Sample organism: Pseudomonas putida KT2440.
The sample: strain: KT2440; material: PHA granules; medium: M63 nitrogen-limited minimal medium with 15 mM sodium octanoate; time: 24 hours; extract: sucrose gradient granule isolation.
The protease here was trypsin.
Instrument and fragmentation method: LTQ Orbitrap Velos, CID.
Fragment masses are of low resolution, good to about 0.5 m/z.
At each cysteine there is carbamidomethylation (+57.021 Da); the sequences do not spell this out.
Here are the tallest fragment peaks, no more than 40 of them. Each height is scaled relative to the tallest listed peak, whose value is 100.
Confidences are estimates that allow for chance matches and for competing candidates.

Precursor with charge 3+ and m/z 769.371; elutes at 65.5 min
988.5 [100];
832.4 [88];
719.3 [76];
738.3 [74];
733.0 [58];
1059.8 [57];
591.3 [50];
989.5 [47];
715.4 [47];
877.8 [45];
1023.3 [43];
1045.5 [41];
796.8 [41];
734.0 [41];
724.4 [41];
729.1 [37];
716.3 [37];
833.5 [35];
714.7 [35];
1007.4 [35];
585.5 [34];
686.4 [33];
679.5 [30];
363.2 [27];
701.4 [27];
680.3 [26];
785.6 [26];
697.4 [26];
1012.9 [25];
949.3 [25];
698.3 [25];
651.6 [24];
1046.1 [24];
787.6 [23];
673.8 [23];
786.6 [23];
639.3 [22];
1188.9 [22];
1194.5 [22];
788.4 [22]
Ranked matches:
* DTDYGYAYGLQAGVIQDITDK, 90%
PTMs: none
Monoisotopic mass: 2305.0750 Da
Neutral mass: 2305.091 Da
Order not fixed by the main ion series: D1-T2, D3-G5, A7-Y8, G9-A12, G13-V14, D17-I18, D20-K21
Explained peaks: 363.2 is y3; 591.3 is y5; 719.3 is y6; 832.4 is y7; 988.5 is y9; 796.8 is y15++; 877.8 is y16++; 1045.5 is y19++; 715.4 is b6; 949.3 is b8; 738.3 is b14++; 1023.3 is b19++; 701.4 is y6-H2O; 787.6 is y15-H2O++; 785.6 is b15-H2O++; 679.5 is y13++ or b13-H2O++; 833.5 is y7 iso1; 989.5 is y9 iso1